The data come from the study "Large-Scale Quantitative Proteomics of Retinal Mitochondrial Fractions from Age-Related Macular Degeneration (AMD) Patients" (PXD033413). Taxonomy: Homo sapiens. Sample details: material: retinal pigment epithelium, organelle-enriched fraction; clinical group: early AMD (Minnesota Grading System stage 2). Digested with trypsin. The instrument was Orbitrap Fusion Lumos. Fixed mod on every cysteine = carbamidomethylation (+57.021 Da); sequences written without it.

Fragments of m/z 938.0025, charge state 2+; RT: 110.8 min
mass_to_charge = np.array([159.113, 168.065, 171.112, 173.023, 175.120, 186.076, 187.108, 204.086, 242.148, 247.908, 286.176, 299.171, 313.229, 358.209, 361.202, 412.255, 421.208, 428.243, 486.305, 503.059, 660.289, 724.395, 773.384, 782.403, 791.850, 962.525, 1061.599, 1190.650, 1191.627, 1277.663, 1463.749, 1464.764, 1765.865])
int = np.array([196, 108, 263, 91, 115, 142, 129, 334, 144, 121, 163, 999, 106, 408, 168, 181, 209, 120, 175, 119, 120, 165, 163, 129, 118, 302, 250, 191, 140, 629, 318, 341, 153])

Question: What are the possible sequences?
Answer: GIQIWSEVFTVEKPGGK (0.99)

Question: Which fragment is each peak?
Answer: {"171.112": "b2+", "187.108": "y2-NH3+", "242.148": "internal IQ", "299.171": "b3+", "358.209": "y4+", "412.255": "b4+", "486.305": "y5+", "962.525": "y9+", "1061.599": "y10+", "1190.650": "y11+", "1277.663": "y12+", "1463.749": "y13+", "1464.764": "y13+ M+1"}

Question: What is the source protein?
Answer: Atlastin-3 (ATL3, Q6DD88), residues 118 to 134.